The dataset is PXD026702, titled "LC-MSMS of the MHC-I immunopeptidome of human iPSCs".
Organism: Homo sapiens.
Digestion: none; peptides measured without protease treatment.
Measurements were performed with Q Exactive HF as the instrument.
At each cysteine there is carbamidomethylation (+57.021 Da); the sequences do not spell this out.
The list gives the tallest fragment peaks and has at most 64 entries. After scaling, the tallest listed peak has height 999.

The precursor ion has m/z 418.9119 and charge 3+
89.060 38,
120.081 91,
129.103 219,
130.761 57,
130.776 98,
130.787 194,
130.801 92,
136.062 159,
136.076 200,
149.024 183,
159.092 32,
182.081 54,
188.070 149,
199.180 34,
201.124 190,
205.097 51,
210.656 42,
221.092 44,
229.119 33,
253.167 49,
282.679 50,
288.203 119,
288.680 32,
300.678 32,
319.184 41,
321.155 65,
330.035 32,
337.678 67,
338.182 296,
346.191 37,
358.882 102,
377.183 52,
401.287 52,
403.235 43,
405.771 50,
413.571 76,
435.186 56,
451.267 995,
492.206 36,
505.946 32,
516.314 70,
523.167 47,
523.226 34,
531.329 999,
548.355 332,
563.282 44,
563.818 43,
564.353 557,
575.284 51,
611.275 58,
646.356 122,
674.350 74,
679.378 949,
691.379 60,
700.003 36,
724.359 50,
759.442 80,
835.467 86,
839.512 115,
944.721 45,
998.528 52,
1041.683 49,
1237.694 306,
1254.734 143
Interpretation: KKYGVDLIRY
Certainty: confident
Modified residues: none
Molecular formula: C59H95N15O15
Calculated mass: 1253.7132 Da
Precursor error: +0.5 ppm
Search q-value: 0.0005
Precursor neutral mass: 1253.714 Da
Order taken from the database: G4-V5
Peak annotations: b2²⁺ (129.103); Y immonium (136.076); y1 (182.081); int DL-CO (201.124); int YG (221.092); int DL (229.119); y4²⁺ (282.679); b5²⁺ (288.680); y2-NH3 (321.155); b6-NH3²⁺ (337.678); y2 (338.182); b6²⁺ (346.191); b3-NH3 (403.235); int YGVD (435.186); y3 (451.267); y9²⁺ (563.818); y4 (564.353); b6-NH3 (674.350); y5 (679.378); b6 (691.379); y7 (835.467); y8 (998.528)